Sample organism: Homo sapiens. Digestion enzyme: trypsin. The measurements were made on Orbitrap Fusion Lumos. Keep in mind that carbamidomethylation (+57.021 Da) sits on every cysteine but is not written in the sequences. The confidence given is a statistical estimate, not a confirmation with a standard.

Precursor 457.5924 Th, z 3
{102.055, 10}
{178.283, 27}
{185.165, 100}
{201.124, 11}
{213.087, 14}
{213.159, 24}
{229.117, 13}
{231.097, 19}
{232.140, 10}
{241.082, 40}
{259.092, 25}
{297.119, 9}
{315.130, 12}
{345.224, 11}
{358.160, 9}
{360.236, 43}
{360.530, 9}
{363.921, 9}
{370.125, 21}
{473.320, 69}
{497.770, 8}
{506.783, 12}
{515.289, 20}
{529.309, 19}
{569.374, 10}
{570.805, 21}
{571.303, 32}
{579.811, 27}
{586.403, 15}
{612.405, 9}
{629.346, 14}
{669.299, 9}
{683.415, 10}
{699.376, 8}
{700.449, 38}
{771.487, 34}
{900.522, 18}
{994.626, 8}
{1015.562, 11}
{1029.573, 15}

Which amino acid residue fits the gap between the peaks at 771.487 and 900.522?
Peak-to-peak difference 129.035; matches glutamate (E), residue mass 129.043.

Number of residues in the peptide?
A total of 12 residues.

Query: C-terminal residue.
Lysine, symbol K.

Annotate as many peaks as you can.
y3 (360.236) | y4 (473.320) | y5 (586.403) | y6 (700.449) | y7 (771.487) | y8 (900.522) | y9 (1029.573) | y9²⁺ (515.289) | y10²⁺ (579.811) | y11²⁺ (629.346) | b2 (213.159) | y5-NH3 (569.374) | y6-NH3 (683.415) | y10-H2O²⁺ (570.805) | y10-NH3²⁺ (571.303) | a2 (185.165) | internal-VE-CO (201.124) | internal-VE (229.117) | internal-EE-CO (231.097) | internal-EE-H2O (241.082) | internal-EE (259.092) | internal-EAN-H2O (297.119) | internal-EAN (315.130) | internal-VEE (358.160) | immonium E (102.055)

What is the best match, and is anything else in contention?
LVEEEANILGRK
Certainty: 99%

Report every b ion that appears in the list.
b2.

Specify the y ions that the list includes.
y3, y4, y5, y6, y7, y8, y9, y10 and y11.

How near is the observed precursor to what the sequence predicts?
We calculate m/z 457.5928, so the error is -0.8 ppm.

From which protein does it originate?
Microtubule cross-linking factor 1 (MTCL1, Q9Y4B5), residues 573 to 584; number of other genes with the same peptide: 1.